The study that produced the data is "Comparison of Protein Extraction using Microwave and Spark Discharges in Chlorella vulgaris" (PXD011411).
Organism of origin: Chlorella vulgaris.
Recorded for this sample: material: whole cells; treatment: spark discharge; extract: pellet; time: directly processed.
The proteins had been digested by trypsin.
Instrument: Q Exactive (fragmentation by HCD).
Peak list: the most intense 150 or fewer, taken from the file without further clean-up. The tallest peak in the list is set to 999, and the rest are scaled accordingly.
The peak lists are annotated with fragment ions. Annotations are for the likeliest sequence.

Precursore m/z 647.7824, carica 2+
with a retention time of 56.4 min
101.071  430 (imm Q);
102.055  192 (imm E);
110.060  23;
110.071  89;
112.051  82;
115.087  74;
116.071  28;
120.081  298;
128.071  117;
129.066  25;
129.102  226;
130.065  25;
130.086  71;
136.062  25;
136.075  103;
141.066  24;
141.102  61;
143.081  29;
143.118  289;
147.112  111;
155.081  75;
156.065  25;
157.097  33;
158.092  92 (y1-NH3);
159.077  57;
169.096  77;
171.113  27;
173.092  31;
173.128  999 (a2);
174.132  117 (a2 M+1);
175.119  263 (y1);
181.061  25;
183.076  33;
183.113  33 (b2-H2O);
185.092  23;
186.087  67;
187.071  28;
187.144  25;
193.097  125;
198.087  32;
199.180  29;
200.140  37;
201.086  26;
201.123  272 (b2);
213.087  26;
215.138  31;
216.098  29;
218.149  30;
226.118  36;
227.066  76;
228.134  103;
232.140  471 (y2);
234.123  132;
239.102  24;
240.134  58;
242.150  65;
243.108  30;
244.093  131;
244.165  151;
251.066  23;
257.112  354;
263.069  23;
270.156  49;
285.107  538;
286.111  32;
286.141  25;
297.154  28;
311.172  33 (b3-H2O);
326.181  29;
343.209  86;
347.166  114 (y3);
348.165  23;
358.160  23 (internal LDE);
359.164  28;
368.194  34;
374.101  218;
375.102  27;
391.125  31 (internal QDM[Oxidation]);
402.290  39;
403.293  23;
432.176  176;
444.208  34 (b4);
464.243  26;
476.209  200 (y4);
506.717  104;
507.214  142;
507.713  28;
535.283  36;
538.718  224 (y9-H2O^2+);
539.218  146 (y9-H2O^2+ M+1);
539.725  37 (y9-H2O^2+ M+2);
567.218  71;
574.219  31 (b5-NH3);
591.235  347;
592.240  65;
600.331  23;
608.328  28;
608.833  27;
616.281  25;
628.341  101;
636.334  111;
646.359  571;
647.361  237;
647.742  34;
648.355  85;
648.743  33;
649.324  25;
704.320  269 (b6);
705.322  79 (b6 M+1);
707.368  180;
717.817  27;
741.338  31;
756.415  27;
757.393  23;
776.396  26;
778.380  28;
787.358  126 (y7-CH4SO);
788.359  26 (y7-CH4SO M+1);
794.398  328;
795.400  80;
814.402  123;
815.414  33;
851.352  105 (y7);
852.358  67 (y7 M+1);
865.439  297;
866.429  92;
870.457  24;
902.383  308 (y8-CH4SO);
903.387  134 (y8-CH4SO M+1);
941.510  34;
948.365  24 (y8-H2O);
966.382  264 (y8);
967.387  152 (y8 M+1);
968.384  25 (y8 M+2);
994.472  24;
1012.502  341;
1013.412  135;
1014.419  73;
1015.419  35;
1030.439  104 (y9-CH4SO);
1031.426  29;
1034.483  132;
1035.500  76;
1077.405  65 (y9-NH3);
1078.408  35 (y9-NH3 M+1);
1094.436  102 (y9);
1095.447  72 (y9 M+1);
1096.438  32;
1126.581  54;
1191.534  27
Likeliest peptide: SLQDM[Oxidation]LDEDGR (prob. 0.99)
Modifications: oxidation on M5
Molecular formula: C50H83N15O23S
Theoretical neutral mass: 1293.5507 Da
Mass error: -0.3 ppm
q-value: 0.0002
From protein: SOUL heme-binding protein (D9Q98_000698, A0A9D4Z261)
Position in protein: 183-193
Order not shown by the fragments: S1-L2, M5-L6